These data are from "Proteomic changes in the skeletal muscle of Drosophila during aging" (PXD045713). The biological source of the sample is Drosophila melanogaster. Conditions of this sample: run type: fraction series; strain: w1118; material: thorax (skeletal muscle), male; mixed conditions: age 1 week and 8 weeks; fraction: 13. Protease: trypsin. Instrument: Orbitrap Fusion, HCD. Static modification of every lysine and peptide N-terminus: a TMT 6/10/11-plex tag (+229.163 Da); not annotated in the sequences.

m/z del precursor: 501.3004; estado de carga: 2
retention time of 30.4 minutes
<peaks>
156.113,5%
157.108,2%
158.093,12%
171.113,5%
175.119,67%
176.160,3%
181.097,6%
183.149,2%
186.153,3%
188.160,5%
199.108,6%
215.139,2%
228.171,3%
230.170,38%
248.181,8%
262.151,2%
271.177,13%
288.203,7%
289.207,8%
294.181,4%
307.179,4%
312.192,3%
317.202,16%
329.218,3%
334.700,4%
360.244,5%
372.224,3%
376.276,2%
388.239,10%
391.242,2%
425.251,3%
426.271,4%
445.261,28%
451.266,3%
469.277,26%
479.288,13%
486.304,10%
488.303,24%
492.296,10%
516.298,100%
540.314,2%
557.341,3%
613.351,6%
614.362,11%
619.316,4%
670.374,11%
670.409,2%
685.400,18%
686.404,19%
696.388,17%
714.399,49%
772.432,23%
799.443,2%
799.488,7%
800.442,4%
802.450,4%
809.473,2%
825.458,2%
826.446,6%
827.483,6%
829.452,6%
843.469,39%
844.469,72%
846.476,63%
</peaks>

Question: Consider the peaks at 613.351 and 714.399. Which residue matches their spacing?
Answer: They sit 101.048 apart, and that matches threonine (T) (residue mass 101.048).

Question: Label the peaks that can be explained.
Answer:
mz,ion
175.119,y1 +R
288.203,y2 +L
486.304,y4 +PT
557.341,y5 +A
614.362,y6 +G
685.400,y7 +A
317.202,b1 +S
388.239,b2 +A
445.261,b3 +G
516.298,b4 +A
613.351,b5 +P
714.399,b6 +T
827.483,b7 +L
157.108,y1-H2O
158.093,y1-NH3
271.177,y2-NH3
372.224,y3-NH3
469.277,y4-NH3
540.314,y5-NH3
696.388,b6-H2O
809.473,b7-H2O
289.207,a1
360.244,a2
488.303,a4
686.404,a6
799.488,a7
492.296,p-H2O^2
171.113,internal-PT-CO
181.097,internal-PT-H2O
199.108,internal-PT
215.139,internal-TL
294.181,internal-PTL-H2O
312.192,internal-PTL
230.170,tag ion

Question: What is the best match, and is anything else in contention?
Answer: SAGAPTLR [0.99]

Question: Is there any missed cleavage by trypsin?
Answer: There are none.

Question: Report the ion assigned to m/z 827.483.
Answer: The peak at m/z 827.483 is b7: the first 7 residues (SAGAPTL), charge 1+.